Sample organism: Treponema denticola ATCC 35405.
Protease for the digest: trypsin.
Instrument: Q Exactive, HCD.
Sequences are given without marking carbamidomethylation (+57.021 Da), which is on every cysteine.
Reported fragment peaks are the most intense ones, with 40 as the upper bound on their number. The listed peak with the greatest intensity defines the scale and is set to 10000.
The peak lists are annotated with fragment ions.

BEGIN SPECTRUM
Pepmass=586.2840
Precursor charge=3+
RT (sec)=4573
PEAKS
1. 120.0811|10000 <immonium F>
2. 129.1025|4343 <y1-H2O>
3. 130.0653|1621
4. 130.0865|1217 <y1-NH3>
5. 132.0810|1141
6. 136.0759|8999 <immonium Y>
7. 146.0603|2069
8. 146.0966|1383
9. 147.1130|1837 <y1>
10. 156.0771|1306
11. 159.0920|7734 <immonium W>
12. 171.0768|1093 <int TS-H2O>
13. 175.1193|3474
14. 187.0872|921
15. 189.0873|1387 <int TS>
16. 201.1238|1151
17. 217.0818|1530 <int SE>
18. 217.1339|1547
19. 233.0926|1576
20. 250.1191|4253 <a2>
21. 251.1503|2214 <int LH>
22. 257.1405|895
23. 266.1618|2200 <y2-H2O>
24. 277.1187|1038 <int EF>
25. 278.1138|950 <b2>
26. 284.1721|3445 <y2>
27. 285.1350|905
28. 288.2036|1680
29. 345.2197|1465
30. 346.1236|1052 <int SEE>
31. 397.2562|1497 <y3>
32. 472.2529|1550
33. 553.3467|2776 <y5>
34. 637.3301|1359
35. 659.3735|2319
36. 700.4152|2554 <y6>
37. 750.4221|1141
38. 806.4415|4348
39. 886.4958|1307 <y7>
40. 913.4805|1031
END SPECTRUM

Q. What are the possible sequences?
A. NYTSEEFWFGVLHK
Estimated probability: 0.99
Alternatives: none close